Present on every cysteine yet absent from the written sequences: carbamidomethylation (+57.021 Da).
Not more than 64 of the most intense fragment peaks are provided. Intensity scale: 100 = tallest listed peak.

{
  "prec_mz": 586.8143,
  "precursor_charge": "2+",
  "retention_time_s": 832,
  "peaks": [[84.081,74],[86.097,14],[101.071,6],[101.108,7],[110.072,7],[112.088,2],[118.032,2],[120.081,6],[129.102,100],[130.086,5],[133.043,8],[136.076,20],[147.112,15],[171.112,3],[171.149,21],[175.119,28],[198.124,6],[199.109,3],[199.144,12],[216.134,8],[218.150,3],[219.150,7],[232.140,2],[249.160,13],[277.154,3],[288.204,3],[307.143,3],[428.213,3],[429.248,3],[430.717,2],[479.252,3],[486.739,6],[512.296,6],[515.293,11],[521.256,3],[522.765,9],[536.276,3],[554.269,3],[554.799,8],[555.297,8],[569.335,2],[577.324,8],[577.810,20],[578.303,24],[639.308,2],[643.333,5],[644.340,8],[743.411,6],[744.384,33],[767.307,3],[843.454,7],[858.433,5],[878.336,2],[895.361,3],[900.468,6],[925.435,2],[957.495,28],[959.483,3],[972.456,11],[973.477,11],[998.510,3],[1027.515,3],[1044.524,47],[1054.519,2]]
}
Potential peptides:
1) KSGGVTMSHLR, probability 99%
Modifications: none
Precursor error: +0.7 ppm
Intensity explained: 50%
Bonds covered: 9 of 10
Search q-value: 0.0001
Stretches of unproven order: S8-H9
Assignments:
175.119 y1 +R
288.204 y2 +L
512.296 y4 +SH
643.333 y5 +M
744.384 y6 +T
843.454 y7 +V
900.468 y8 +G
957.495 y9 +G
479.252 y9^2
1044.524 y10 +S
522.765 y10^2
216.134 b2 +KS
429.248 b5 +GGV
998.510 b10
1027.515 y10-NH3
198.124 b2-H2O
199.109 b2-NH3
101.108 a1
577.810 precursor-H2O^2
578.303 precursor-NH3^2
84.081 immonium K-NH3
86.097 immonium L/I
110.072 immonium H
112.088 immonium R-NH3

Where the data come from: The peptides come from proteins digested with trypsin.